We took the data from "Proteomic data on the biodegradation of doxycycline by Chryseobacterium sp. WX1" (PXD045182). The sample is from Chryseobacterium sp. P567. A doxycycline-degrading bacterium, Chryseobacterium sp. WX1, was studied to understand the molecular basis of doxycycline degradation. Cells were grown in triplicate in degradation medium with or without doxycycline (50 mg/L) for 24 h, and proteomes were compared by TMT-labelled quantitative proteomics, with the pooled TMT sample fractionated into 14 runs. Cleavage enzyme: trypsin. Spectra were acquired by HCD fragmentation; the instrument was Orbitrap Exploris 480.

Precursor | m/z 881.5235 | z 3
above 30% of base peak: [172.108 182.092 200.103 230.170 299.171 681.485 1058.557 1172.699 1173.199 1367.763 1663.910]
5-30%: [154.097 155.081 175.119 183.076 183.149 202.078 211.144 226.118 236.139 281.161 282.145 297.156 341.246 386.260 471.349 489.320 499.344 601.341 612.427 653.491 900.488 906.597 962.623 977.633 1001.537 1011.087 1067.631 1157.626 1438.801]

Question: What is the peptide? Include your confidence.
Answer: QAVPLLK[TMT6plex]PQAPIVGTGLEQQVAR (confident, 99%)

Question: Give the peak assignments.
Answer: 172.108 a2, 175.119 y1, 182.092 b2-H2O, 183.076 b2-NH3, 183.149 int(PL-CO), 200.103 b2, 211.144 int(PL), 226.118 int(PQ), 230.170 intact tag, 281.161 b3-H2O, 282.145 b3-NH3, 297.156 int(PQA), 299.171 b3, 471.349 int(LK[TMT6plex]), 601.341 y5, 681.485 int(PLLK[TMT6plex]), 900.488 y8, 906.597 int(PLLK[TMT6plex]PQ), 962.623 b7-NH3, 1001.537 y9, 1011.087 y17 2+, 1058.557 y10, 1067.631 y18 2+, 1157.626 y11, 1172.699 y20 2+, 1173.199 y20 2+ iso1, 1367.763 y13, 1438.801 y14, 1663.910 y16

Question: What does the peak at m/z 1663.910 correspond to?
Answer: Assignment for m/z 1663.910: y16, i.e. the last 16 residues (PQAPIVGTGLEQQVAR), charge 1+.

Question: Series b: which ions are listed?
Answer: b2 and b3.